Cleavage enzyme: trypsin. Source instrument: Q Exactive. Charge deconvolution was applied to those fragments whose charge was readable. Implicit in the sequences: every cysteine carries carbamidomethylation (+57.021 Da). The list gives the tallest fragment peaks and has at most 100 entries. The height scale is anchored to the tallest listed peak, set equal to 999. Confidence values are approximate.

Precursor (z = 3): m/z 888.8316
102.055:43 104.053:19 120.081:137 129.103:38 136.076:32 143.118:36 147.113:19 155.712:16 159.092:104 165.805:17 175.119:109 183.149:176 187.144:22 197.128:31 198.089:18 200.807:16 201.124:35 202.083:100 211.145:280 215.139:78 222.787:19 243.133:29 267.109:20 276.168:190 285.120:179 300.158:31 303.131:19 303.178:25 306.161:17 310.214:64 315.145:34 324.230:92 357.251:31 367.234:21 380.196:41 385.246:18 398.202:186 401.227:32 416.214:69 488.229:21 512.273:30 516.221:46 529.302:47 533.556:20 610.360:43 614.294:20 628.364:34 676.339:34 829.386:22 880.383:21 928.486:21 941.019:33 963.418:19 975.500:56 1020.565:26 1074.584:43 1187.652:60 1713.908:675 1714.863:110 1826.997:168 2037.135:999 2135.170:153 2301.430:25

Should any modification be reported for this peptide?
No, there is none to report.

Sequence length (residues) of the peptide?
Length: 25 residues.

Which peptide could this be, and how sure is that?
1. NSTLLVPIIPDADKLVSVLADVDTR (99%)

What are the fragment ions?
y1 175.12; PI-CO internal 183.15; TL-CO internal 187.14; VP internal 197.13; b2 202.08; PI internal 211.15; TL internal 215.14; y2 276.17; b3-H2O 285.12; LAD internal 300.16; b3 303.13; LVP internal 310.21; PII internal 324.23; b4-H2O 398.20; b4 416.21; b5-NH3 512.27; b5 529.30; b6-H2O 610.36; b6 628.36; y6 676.34; y9 975.50; y10 1074.58; y11 1187.65; y16 1713.91; y17 1827.00; y19 2037.14

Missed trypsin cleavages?
1, C-terminal to K14.